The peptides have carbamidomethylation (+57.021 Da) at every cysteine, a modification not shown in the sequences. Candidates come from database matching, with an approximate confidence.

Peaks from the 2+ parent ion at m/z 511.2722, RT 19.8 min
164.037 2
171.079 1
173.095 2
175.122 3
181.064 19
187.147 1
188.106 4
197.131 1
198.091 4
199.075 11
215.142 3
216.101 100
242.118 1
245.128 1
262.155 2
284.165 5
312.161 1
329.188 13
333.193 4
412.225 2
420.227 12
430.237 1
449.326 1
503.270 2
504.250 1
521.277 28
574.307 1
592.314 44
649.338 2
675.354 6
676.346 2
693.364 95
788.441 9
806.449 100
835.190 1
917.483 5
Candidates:
* SQLTATSASR: high, 99%
Modified residues: none | Elemental formula: C40H72N14O17 | Cleavages seen: 8 of 9 | Species: Homo sapiens
Peak identities:
164.037 2 ?
171.079 1 ?
173.095 2 TA internal
175.122 3 y1
181.064 19 ?
187.147 1 LT-CO internal
188.106 4 a2
197.131 1 LT-H2O internal
198.091 4 b2-H2O
199.075 11 b2-NH3
215.142 3 LT internal
216.101 100 b2
242.118 1 ?
245.128 1 y2-NH3
262.155 2 y2
284.165 5 ?
312.161 1 b3-NH3
329.188 13 b3
333.193 4 y3
412.225 2 b4-H2O
420.227 12 y4
430.237 1 b4
449.326 1 ?
503.270 2 y5-H2O
504.250 1 y5-NH3
521.277 28 y5
574.307 1 y6-H2O
592.314 44 y6
649.338 2 ?
675.354 6 y7-H2O
676.346 2 ?
693.364 95 y7
788.441 9 y8-H2O
806.449 100 y8
835.190 1 ?
917.483 5 y9-NH3

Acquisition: Taxon: Homo sapiens. Digestion: trypsin. The peptide ions were fragmented by HCD.